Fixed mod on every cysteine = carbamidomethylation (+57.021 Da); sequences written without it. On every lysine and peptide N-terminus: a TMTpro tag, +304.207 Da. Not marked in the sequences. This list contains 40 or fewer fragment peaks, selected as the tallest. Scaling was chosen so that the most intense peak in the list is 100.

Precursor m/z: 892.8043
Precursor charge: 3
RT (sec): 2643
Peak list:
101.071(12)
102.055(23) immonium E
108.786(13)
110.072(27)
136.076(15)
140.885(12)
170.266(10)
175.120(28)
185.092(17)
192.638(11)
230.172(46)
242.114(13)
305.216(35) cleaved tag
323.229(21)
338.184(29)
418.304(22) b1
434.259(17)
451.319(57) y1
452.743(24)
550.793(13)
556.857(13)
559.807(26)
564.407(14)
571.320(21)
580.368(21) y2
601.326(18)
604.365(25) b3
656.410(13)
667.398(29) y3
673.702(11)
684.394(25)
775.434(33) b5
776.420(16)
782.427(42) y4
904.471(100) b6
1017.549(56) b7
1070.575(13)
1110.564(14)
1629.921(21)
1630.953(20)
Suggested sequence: IADGNEITTGTMVSSIDSEK
ID confidence: 0.90
Modified residues: only the fixed ones | Chemical formula: C100[13C]14H192N24[15N]4O42S | Calculated mass: 2675.3821 Da | Intensity explained: 45% | Cleavages seen: 9 of 19 | From protein: Tyrosine-protein phosphatase non-receptor type 12 (Ptpn12, P35831) | Neutral mass: 2675.391 Da | Order not fixed by the main ion series: A2-D3, G4-N5, T8-I16

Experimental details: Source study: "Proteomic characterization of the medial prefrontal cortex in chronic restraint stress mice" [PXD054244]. Taxonomy: Mus musculus. Sample conditions: material: medial prefrontal cortex. enzyme=trypsin. Which instrument? Orbitrap Fusion Lumos.